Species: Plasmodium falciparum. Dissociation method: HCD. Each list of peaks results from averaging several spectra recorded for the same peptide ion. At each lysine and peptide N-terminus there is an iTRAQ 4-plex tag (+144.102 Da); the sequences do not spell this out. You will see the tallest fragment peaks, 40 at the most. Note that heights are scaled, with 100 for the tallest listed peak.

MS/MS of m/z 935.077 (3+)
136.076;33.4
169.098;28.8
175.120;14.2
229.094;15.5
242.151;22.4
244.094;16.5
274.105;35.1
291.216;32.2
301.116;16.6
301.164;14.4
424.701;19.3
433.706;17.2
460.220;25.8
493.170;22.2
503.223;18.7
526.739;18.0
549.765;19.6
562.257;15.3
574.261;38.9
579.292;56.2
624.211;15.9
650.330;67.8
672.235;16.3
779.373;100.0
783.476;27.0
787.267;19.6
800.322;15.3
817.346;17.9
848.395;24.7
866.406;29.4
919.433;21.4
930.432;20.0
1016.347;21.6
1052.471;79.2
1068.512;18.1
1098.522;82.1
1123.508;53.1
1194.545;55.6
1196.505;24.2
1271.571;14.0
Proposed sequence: GTEFAESADAALQGDPALQDAGDSS[+79.9663]R (weak); alternatively GTEFAESADAALQGDPALQDAGDS[+79.9663]SR (weak)
The doubt is over which residue is modified.
Peak labels for the first candidate: 169.10 [int. PA], 175.12 [y1], 242.15 [int. LQ], 244.09 [int. QD], 274.11 [int. SAD], 301.12 [int. QGD], 503.22 [y5-H3PO4], 549.77 [y11-H3PO4++], 574.26 [y6-H3PO4], 579.29 [b4], 650.33 [b5], 672.24 [y6], 779.37 [b6], 787.27 [y7], 817.35 [y8-H3PO4], 848.40 [b7-H2O], 866.41 [b7], 919.43 [b8-H2O], 930.43 [y9-H3PO4], 1052.47 [b9], 1098.52 [y11-H3PO4], 1123.51 [b10], 1194.55 [b11], 1196.51 [y11]